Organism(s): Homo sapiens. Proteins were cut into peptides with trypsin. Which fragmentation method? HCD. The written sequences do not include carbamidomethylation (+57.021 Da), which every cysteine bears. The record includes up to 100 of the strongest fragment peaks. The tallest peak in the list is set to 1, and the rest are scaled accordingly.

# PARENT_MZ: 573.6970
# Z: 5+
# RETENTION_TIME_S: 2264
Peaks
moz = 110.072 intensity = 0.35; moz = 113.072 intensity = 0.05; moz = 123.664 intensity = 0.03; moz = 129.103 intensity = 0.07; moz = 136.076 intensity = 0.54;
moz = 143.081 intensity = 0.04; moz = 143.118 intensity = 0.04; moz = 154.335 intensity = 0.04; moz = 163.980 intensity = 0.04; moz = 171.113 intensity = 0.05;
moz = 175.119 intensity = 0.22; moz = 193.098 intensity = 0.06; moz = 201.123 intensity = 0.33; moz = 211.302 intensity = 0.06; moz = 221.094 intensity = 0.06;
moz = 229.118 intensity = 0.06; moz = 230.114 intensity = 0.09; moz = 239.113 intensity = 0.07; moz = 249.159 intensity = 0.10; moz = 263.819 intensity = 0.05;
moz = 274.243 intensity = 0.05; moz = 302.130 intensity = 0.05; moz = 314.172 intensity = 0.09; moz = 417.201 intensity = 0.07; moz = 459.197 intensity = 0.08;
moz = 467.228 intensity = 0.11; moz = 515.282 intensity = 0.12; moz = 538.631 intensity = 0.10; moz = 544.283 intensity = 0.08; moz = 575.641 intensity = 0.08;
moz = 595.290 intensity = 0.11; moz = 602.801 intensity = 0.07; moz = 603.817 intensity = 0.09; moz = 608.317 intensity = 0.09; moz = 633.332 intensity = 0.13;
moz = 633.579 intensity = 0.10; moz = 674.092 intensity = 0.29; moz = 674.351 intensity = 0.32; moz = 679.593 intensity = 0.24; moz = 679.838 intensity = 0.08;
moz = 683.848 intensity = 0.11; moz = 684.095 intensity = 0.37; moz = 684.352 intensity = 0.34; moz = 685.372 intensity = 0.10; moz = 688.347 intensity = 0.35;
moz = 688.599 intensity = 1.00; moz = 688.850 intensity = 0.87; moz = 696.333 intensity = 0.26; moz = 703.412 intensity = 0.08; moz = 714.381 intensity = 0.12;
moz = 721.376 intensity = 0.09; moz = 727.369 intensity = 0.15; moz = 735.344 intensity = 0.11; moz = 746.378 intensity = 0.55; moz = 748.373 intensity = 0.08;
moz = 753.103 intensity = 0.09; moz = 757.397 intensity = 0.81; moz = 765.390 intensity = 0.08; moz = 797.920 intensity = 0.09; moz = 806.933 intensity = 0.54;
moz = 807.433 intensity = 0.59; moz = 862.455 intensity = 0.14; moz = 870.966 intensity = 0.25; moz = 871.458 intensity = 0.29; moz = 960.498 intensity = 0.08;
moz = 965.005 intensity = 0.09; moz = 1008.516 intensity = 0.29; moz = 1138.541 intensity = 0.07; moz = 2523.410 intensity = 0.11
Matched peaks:
175.12  y1
467.23  y3
595.29  y4
696.33  y5
417.20  y6++
757.40  y12++
806.93  y13++
870.97  y14++
965.01  y16++
1008.52  y17++
171.11  b2
685.37  b6
797.92  y13-H2O++
862.46  y14-NH3++
143.12  a2
459.20  internal-GYTH
110.07  imm H
136.08  imm Y
807.43  y13++ M+1
Suggested sequence: LGYTHLYSSTQVSVRPLQHTQYER isolated at M+1 - 0.90
Bond coverage: 12 of 23; Taxon: Homo sapiens; Measured neutral mass: 2863.449 Da (M+1 peak); Order not shown by the fragments: L1-G2, Y3-L6, S9-T10, S13-Q18, Y22-E23